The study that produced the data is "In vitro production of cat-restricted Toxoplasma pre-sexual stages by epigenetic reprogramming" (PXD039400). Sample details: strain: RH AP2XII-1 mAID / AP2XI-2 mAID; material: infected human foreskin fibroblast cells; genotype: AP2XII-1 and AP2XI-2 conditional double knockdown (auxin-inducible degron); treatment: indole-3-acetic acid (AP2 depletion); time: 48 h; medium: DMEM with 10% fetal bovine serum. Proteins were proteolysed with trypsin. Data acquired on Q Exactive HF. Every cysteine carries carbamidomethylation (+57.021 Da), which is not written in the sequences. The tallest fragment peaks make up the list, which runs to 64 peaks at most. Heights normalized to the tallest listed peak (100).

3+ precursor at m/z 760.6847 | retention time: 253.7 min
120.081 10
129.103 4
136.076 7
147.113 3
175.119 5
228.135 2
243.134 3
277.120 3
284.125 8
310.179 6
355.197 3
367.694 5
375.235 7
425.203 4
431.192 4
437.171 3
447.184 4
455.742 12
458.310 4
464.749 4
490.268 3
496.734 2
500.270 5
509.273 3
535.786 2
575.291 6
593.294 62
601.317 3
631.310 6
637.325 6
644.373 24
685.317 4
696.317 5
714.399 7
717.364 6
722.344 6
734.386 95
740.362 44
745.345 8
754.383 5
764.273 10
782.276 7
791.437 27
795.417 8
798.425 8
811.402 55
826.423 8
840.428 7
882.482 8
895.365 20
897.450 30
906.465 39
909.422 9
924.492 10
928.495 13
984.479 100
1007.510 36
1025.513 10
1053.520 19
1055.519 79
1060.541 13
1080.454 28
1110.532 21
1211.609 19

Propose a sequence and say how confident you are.
1. N[Deamidated]GYTDTEINAFEIAFPADYK | strong

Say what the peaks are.
y(1) at 147.113 | y(2) at 310.179 | y(3) at 425.203 | y(5) at 593.294 | y(6) at 740.362 | y(7) at 811.402 | y(8) at 924.492 | y(9) at 1053.520 | b(4) at 437.171 | b(7) at 782.276 | b(8) at 895.365 | b(10) at 1080.454 | y(1)-H2O at 129.103 | y(5)-H2O at 575.291 | y(6)-H2O at 722.344 | y(8)-H2O at 906.465 | b(7)-H2O at 764.273 | int. PAD at 284.125 | int. FPAD at 431.192 | immonium F at 120.081 | immonium Y at 136.076

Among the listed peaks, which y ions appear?
y1, y2, y3, y5, y6, y7, y8 and y9.

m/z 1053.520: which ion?
That peak, m/z 1053.520, is y(9): the last 9 residues (EIAFPADYK), charge 1+.

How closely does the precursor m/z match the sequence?
By calculation the m/z is 760.6829, which means an error of +2.3 ppm.